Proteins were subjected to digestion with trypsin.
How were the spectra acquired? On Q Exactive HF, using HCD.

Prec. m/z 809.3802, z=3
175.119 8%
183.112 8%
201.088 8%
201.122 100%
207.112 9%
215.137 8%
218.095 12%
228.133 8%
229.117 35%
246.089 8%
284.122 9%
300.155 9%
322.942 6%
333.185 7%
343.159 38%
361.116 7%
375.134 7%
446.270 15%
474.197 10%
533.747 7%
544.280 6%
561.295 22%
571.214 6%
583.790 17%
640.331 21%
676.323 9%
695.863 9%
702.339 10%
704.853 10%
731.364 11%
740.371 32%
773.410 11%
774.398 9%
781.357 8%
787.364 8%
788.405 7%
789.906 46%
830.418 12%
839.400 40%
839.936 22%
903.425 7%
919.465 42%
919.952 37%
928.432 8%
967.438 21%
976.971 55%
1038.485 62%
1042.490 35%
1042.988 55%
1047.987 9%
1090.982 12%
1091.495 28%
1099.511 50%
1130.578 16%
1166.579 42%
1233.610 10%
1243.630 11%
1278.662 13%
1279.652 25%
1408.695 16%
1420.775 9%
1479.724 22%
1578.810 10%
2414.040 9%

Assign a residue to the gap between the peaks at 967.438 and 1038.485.
Difference 71.047, in line with alanine (A) (residue mass 71.037).

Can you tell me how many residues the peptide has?
Its length is 21 residues.

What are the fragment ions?
201.122 -> a2, 1038.485 -> y9, 976.971 -> y17++, 1042.988 -> y18++ isotope, 1099.511 -> y19++, 789.906 -> y14++, 1166.579 -> y10, 919.465 -> y16++, 343.159 -> b3, 1042.490 -> y18++, 229.117 -> b2, 740.371 -> y13++, 1279.652 -> y11, 1479.724 -> y13, 561.295 -> y5, 967.438 -> y8, 640.331 -> y11++, 583.790 -> y10++, 1408.695 -> y12, 446.270 -> y4, 218.095 -> int NM-CO, 1090.982 -> y19-NH3++, 731.364 -> y13-H2O++, 704.853 -> y12++, 1578.810 -> y14, 474.197 -> b4, 676.323 -> y6, 300.155 -> int VAE, 228.133 -> int LN, 246.089 -> int NM, 175.119 -> y1, 375.134 -> int DC[+57.0215]V, 333.185 -> y3, 361.116 -> int NMD, 571.214 -> b5-H2O

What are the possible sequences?
1. DLNMDC[+57.0215]VVAEIKAQYDDIASR	0.99

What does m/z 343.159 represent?
The signal at m/z 343.159 is annotated b3: the first 3 residues (DLN), charge 1+.

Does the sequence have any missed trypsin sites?
No cut occurred after K12, so the count is 1.

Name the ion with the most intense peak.
The peak at m/z 201.122 belongs to a2, i.e. the first 2 residues (DL), charge 1+, minus CO.

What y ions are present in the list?
y1, y3, y4, y5, y6, y8, y9, y10, y11, y12, y13, y14, y16, y17, y18 and y19.